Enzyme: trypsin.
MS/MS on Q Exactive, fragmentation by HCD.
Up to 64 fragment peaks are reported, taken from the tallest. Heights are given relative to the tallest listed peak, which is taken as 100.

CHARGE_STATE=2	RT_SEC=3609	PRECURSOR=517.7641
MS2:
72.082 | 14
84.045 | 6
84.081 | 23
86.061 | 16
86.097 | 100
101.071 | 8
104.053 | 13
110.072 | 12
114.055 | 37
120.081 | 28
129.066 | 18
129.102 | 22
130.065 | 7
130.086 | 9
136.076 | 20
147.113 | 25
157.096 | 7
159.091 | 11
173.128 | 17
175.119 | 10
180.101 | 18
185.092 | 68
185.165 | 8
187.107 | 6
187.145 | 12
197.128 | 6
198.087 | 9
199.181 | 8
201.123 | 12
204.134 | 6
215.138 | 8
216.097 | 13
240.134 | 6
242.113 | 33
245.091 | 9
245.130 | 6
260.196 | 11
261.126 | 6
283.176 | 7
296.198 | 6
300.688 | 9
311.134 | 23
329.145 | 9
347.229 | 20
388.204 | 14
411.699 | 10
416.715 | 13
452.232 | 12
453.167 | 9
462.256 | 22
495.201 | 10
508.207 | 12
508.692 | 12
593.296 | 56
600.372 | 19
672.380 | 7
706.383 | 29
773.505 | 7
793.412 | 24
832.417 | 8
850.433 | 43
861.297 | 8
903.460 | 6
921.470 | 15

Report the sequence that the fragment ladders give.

Neutral precursor mass: 1033.514 Da, from m/z 517.7641 at charge 2+.

y-ion series, C-terminus onward, starting at 19.018 (water plus a proton):
y1 147.113: +128.095 = K
y2 260.196: +113.083 = L/I
y3 347.229: +87.033 = S
y4 462.256: +115.027 = D
y5 593.296: +131.040 = M
y6 706.383: +113.087 = L/I
y7 793.412: +87.029 = S
y8 850.433: +57.021 = G
y9 921.470: +71.037 = A
Mass difference, last y ion to MH+: 113.05 = A with the terminal +42.01

Here is the b series, read from the N-terminus and starting from a proton (1.007):
b1 114.055: +113.048 = A with the terminal +42.01
b2 185.092: +71.037 = A
b3 242.113: +57.021 = G
b4 329.145: +87.032 = S

The spectrum is assigned to (+42.01)-AAGSLMDSLK, calculated mass 1033.511 Da. Telling L from I takes more than these masses.

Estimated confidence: high, 99%
Annotated peaks: 84.081 imm(K-NH3) | 86.061 a1 | 86.097 imm(L/I) | 101.071 internal AG-CO | 104.053 imm(M) | 114.055 b1 | 129.066 internal AG | 129.102 y1-H2O | 130.086 y1-NH3 | 147.113 y1 | 157.096 a2 | 173.128 internal SL-CO | 185.092 b2 | 198.087 internal AGS-H2O | 201.123 internal SL | 216.097 internal AGS | 242.113 b3 | 245.130 internal LM | 260.196 y2 | 311.134 b4-H2O | 329.145 b4 | 347.229 y3 | 388.204 y7-H2O++ | 416.715 y8-H2O++ | 452.232 y9-H2O++ | 462.256 y4 | 593.296 y5 | 706.383 y6 | 793.412 y7 | 832.417 y8-H2O | 850.433 y8 | 903.460 y9-H2O | 921.470 y9